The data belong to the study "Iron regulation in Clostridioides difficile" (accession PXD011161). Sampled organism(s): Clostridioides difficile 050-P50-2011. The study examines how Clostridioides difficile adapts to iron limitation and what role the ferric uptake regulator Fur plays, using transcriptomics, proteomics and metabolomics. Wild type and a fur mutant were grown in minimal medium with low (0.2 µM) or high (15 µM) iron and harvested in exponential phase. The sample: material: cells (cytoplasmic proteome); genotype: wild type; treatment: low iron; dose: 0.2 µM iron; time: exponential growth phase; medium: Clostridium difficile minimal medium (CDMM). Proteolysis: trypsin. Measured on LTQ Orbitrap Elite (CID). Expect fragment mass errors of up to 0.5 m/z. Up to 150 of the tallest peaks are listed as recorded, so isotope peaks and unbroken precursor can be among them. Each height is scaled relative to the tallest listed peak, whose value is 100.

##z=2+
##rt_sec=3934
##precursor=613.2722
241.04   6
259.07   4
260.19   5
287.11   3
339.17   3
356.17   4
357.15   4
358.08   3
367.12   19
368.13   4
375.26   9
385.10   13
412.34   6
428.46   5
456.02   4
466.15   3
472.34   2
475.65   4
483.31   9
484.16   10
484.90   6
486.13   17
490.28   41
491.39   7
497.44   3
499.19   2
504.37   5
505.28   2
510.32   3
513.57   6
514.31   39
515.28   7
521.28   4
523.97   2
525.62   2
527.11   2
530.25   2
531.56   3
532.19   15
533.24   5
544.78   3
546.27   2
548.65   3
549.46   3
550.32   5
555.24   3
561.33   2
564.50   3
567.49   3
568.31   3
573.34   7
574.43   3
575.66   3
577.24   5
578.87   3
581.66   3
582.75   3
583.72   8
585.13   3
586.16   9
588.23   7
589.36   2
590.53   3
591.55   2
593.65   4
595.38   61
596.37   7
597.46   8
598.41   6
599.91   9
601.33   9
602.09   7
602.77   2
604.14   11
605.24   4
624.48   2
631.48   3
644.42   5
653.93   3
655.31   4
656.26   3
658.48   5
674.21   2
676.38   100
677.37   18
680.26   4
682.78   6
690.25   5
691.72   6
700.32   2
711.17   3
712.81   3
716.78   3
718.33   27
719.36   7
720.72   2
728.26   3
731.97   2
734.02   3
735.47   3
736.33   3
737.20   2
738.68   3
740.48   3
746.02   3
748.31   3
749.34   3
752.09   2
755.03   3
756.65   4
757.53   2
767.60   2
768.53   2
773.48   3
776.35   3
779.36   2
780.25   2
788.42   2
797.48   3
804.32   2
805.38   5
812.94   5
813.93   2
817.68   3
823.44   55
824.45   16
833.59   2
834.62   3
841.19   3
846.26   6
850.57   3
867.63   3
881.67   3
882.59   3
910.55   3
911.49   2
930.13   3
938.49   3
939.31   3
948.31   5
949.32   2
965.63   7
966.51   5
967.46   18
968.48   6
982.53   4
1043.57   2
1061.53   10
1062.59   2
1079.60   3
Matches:
#1 EEGSFWDDLK (99%)
Modifications: none; Monoisotopic mass: 1224.5299 Da; Mass error: -0.0 ppm; Observed mass: 1224.530 Da; Order taken from the database: G3-S4, L9-K10
Fragment assignments: 259.07 is b2; 260.19 is y2; 375.26 is y3; 385.10 is b4-H2O; 484.16 is y8++; 490.28 is y4; 491.39 is y4 M+1; 532.19 is b5-H2O; 533.24 is b5-H2O M+1; 550.32 is b5; 604.14 is parent-H2O++; 676.38 is y5; 677.37 is y5 M+1; 718.33 is b6-H2O; 719.36 is b6-H2O M+1; 805.38 is y6-H2O; 823.44 is y6; 824.45 is y6 M+1; 967.46 is y8; 968.48 is y8 M+1; 1061.53 is b9-H2O; 1062.59 is b9-H2O M+1